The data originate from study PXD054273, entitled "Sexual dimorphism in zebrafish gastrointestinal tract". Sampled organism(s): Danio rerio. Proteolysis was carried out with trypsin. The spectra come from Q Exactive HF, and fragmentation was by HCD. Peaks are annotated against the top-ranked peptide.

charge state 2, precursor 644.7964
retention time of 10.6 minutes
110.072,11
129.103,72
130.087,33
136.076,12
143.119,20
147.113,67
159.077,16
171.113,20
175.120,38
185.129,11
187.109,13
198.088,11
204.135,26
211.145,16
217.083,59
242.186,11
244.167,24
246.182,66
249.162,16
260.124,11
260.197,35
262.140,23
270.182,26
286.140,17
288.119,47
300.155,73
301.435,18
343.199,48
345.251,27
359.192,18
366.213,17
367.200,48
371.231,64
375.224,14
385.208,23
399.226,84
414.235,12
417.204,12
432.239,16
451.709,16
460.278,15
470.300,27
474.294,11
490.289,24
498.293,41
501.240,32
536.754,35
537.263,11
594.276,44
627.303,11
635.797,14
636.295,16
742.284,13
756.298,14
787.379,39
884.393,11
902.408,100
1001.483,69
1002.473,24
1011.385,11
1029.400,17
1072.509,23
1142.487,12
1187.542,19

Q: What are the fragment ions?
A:
y1 147.113
y2 260.197
y4 490.289
y6 787.379
y7 902.408
y7^2 451.709
y8 1001.483
y8^2 501.240
y9 1072.509
y9^2 536.754
y10 1187.542
y10^2 594.276
b2 217.083
b3 288.119
b9 1029.400
b10 1142.487
y1-H2O 129.103
y1-NH3 130.087
y2-H2O 242.186
y3-H2O 371.231
y7-H2O 884.393
b9-H2O 1011.385
a3 260.124
prec-H2O^2 635.797
internal AV-CO 143.119
internal AV 171.113
internal N[Deamidated]AV 286.140
Imm-H 110.072
prec-H2O^2 iso1 636.295

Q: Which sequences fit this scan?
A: TN[Deamidated]AVDC[Carbamidomethyl]HTEIK
Probability: 99%
Could also be: n/a

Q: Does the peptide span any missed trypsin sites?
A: The peptide contains none.

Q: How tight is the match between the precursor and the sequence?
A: Error +1.3 ppm vs. calculated m/z 644.7955.

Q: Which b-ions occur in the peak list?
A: b2, b3, b9 and b10.